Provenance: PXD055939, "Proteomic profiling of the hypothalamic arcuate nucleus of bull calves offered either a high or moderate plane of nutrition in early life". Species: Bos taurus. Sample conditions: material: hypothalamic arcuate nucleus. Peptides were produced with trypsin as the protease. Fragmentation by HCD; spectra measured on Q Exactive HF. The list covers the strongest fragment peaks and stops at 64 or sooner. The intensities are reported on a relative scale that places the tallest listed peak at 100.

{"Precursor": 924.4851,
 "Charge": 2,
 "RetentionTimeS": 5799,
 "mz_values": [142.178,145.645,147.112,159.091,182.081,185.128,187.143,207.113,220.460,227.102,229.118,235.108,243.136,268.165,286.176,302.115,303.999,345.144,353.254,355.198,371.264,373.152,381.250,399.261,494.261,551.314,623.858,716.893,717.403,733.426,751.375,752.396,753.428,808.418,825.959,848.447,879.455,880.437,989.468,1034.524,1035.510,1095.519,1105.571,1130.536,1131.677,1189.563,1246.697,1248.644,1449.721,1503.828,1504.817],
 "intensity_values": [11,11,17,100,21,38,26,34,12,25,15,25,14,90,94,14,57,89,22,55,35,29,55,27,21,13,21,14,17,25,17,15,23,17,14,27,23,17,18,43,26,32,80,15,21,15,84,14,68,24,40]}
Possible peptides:
  LATLPEKPPAIDWAYY: 0.99
PTMs: none | Molecular formula: C90H130N18O24 | Calculated monoisotopic mass: 1846.9505 Da | Mass error: +2.8 ppm | Matched intensity: 62% | Bonds covered: 9 of 15 | Observed mass: 1846.956 Da | Termini: one end was not made by the enzyme | Stretches of unproven order: L1-A2, P5-K7, P8-I11
Matched peaks: immonium W = 159.091, y1 = 182.081, b2 = 185.128, AY-CO internal = 207.113, PE internal = 227.102, ID internal = 229.118, AY internal = 235.108, b3-H2O = 268.165, b3 = 286.176, DW internal = 302.115, y2 = 345.144, PEK internal = 355.198, a4 = 371.264, DWA internal = 373.152, b4-H2O = 381.250, b4 = 399.261, PPAID internal = 494.261, b12 2+ = 623.858, b13 2+ = 716.893, y9 = 1095.519, b11 = 1131.677, b12 = 1246.697, y12 = 1449.721, b14 = 1503.828